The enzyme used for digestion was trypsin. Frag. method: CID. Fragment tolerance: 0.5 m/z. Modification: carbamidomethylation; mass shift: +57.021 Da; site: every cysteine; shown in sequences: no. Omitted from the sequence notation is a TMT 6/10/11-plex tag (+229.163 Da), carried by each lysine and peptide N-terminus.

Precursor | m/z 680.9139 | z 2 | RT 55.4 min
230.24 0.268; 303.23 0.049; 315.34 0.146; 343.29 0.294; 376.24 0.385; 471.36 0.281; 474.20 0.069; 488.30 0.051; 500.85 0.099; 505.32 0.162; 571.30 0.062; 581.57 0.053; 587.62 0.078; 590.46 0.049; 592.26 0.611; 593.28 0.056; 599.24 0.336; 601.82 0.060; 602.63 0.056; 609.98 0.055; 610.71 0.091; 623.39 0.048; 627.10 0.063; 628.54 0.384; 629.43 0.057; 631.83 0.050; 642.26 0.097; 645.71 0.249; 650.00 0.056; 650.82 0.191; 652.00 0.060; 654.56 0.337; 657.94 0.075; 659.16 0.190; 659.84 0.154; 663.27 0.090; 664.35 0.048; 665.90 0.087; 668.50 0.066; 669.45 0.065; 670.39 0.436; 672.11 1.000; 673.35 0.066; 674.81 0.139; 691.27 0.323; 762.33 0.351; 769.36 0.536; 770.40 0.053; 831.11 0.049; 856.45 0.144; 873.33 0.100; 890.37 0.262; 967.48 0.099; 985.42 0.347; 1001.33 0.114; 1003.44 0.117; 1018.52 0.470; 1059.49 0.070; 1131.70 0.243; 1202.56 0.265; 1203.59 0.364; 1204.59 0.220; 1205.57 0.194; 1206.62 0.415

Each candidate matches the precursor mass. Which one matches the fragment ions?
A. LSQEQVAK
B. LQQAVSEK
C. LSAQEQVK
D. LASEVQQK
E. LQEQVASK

Option B. b and y ions with a match: 5 for A, 14 for B, 6 for C, 6 for D and 6 for E.

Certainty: 99%
Marked peaks: [(343.29, "b1"), (376.24, "y1"), (471.36, "b2"), (488.30, "y2-NH3"), (500.85, "y7-H2O++"), (505.32, "y2"), (571.30, "a3"), (592.26, "y3"), (593.28, "y3 isotope"), (599.24, "b3"), (670.39, "b4"), (672.11, "precursor-H2O++"), (691.27, "y4"), (762.33, "y5"), (769.36, "b5"), (770.40, "b5 isotope"), (856.45, "b6"), (873.33, "y6-NH3"), (890.37, "y6"), (967.48, "b7-H2O"), (985.42, "b7"), (1018.52, "y7")]